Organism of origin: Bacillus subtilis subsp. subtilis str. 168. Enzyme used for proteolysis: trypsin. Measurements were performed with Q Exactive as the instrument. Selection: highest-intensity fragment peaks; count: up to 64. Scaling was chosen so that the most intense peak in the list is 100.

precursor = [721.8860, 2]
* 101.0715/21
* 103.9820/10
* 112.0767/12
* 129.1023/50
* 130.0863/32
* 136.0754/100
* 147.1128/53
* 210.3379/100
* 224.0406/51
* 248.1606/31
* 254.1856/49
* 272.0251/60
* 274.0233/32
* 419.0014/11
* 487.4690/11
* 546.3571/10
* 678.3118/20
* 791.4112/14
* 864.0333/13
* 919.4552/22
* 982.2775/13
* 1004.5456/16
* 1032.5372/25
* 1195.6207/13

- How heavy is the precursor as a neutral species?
  Take the m/z, subtract 1.00728, multiply what remains by 2, and you get 1441.757 Da.

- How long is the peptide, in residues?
  Residue count: 11.

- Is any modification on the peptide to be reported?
  No, there is none to report.

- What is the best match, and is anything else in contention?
  1. RYETQIQLYTK: confident, 99%

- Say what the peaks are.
    101.0715 immonium Q
  129.1023 y1-H2O
  130.0863 y1-NH3
  136.0754 immonium Y
  147.1128 y1
  248.1606 y2
  678.3118 b5
  791.4112 b6
  919.4552 b7
  1004.5456 a8
  1032.5372 b8
  1195.6207 b9

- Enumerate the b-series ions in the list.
  b5, b6, b7, b8 and b9.